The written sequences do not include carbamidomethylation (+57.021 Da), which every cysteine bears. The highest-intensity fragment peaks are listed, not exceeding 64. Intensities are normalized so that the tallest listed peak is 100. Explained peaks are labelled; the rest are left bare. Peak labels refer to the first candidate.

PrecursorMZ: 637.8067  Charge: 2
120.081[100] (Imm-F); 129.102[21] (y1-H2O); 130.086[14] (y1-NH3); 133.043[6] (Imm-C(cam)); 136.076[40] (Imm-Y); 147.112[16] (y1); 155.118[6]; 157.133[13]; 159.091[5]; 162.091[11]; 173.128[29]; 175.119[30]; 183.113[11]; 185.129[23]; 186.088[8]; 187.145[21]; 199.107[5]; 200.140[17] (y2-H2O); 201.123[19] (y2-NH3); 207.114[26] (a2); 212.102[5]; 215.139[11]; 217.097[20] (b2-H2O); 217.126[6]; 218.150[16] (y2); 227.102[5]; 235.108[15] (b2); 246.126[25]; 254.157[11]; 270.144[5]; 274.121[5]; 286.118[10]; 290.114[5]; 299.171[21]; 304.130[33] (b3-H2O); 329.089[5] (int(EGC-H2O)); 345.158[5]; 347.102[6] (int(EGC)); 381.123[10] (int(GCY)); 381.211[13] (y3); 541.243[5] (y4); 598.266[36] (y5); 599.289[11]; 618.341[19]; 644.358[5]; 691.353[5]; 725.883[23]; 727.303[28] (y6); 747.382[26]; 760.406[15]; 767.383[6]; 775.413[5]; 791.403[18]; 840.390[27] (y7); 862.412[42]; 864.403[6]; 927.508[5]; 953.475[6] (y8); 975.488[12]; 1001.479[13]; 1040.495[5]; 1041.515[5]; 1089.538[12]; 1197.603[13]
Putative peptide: FSSLLEGCYAK, very strong, 99%
Modifications: only the fixed ones | Elemental formula: C57H87N13O18S | Calculated mass: 1273.6013 Da | Precursor error: -1.9 ppm | Matched intensity: 48% | Bond coverage: 9 of 10 | Protein match: Mucin-19 (Muc19, Q6PZE0) | Organism: Mus musculus
Likely co-fragmented peptide: LANIDEAMLQR, 2+, precursor 637.33. Ions: y1 175.119 | b2 185.129 | b3 299.171 | y5 618.341 | y6 747.382 | y7 862.412 | y8 975.488 | y9 1089.538

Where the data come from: The specimen is from Mus musculus. The digest was prepared with trypsin. Setup: Q Exactive, HCD.